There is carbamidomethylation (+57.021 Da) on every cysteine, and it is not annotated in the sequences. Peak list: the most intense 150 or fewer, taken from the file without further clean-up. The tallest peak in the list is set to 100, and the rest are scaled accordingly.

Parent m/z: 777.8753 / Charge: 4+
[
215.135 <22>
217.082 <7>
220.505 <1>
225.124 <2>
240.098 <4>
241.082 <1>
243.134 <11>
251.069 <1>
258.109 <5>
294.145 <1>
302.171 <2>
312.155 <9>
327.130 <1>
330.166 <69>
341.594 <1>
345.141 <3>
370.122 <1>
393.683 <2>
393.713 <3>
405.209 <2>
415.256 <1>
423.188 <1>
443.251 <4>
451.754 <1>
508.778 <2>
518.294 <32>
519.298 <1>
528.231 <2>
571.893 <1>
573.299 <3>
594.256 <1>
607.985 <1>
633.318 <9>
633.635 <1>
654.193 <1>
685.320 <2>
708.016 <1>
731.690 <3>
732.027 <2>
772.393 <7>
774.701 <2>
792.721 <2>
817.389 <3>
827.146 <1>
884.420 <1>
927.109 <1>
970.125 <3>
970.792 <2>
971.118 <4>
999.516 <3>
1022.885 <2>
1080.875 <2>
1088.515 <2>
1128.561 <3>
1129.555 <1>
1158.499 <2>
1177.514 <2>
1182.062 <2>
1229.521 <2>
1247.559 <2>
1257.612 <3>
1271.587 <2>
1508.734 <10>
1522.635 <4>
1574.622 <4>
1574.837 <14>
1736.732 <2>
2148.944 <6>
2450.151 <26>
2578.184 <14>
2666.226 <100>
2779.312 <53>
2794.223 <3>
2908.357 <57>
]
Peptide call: SLEISEQEAAQREEAYEENIRDLTER
Match probability: 99%
Modifications: none
Chemical formula: C128H206N38O52
Calculated mass: 3107.4643 Da
Mass error: +2.5 ppm
Observed mass: 3107.472 Da
Residues the ladder does not order: S1-L2, S5-E6, A10-E14, A15-E17, I20-R21, T24-R26
Peak assignments:
int SE	217.082
int LE-H2O	225.124
int EQ-H2O	240.098
int LE	243.134
int EQ	258.109
a3	302.171
b3-H2O	312.155
int SEQ-H2O	327.130
b3	330.166
int SEQ	345.141
y3	405.209
a4	415.256
b4	443.251
y7++	451.754
y8++	508.778
y4	518.294
y4 isotope	519.298
y9++	573.299
y5	633.318
y17+++	708.016
y18+++	731.690
y18+++ isotope	732.027
y6-NH3	772.393
y19+++	774.701
y20+++	817.389
y23+++	927.109
y24+++	970.125
y8-NH3	999.516
y18-NH3++	1088.515
y9-NH3	1128.561
y9-NH3 isotope	1129.555
y10-NH3	1257.612
y12	1508.734
y20	2450.151
y22	2666.226
y23	2779.312
y24	2908.357

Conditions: Sample species: Schistosoma mansoni. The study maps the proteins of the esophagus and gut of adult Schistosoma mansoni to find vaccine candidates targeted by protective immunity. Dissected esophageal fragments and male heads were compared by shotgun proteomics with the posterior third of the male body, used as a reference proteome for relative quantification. Experimental condition: material: esophageal fragment; time: adult, 45 days after mouse infection. Proteins were digested with trypsin.